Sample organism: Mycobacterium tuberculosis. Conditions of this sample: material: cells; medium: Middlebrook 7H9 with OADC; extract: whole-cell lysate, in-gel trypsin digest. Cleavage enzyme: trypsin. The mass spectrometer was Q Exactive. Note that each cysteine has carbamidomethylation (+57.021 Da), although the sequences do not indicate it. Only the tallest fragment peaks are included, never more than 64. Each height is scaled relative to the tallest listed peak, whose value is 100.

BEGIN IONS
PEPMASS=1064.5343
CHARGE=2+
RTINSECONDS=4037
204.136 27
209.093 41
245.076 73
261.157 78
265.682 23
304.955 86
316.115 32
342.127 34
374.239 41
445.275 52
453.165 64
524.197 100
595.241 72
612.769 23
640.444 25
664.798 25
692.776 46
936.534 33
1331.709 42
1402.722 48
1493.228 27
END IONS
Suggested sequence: EPDEAALAAMSNQELLALGGK
Certainty: 0.90
PTMs: none; Theoretical neutral mass: 2127.0518 Da; Bond coverage: 7 of 20; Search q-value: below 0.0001; Organism: Mycobacterium tuberculosis; Measured neutral mass: 2127.054 Da
Fragment matches:
y2	204.136
b2-H2O	209.093
DE internal	245.076
y3	261.157
DEA internal	316.115
b3	342.127
y4	374.239
y5	445.275
b4-H2O	453.165
b5-H2O	524.197
b6-H2O	595.241
y13	1331.709
y14	1402.722